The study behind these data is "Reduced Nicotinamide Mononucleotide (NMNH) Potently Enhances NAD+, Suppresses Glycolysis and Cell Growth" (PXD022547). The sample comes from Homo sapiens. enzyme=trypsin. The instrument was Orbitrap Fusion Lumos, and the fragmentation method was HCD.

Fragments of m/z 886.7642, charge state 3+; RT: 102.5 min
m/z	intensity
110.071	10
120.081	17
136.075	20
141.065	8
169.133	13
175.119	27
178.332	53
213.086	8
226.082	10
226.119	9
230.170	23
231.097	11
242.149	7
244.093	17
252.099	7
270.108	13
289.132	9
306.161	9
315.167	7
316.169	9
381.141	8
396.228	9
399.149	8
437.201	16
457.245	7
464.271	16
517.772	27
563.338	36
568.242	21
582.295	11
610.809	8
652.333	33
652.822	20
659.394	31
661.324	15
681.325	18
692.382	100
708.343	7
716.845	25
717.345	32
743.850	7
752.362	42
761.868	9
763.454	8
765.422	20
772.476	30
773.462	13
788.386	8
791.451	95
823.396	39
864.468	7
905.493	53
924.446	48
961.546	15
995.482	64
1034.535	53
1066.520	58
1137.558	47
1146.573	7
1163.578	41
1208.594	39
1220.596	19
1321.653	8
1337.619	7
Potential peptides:
#1 [+229.1629]-SFVEVNEEGTEAAAATAAIMMMR, probability 99%
Modifications: a TMT 6/10/11-plex tag on the N-terminus; Monoisotopic mass: 2657.2702 Da; Precursor mass error: +0.2 ppm; Bonds covered: 21 of 22; Protein: Serpin B6 (SERPINB6, P35237); Location: 319-341; Organism: Homo sapiens; Order taken from the database: S1-F2
Interpreted peaks:
175.119	y1 +R
306.161	y2 +M
437.201	y3 +M
568.242	y4 +M
681.325	y5 +I
752.362	y6 +A
823.396	y7 +A
924.446	y8 +T
995.482	y9 +A
1066.520	y10 +A
1137.558	y11 +A
1208.594	y12 +A
464.271	b2 +[+229.1629]-SF
563.338	b3 +V
692.382	b4 +E
791.451	b5 +V
905.493	b6 +N
1034.535	b7 +E
1163.578	b8 +E
1220.596	b9 +G
1321.653	b10 +T
289.132	y2-NH3
763.454	a5
213.086	int. TE-H2O
226.082	int. NE-H2O
231.097	int. TE
244.093	int. NE
315.167	int. AAAT
316.169	int. AIM
120.081	imm F
230.170	whole tag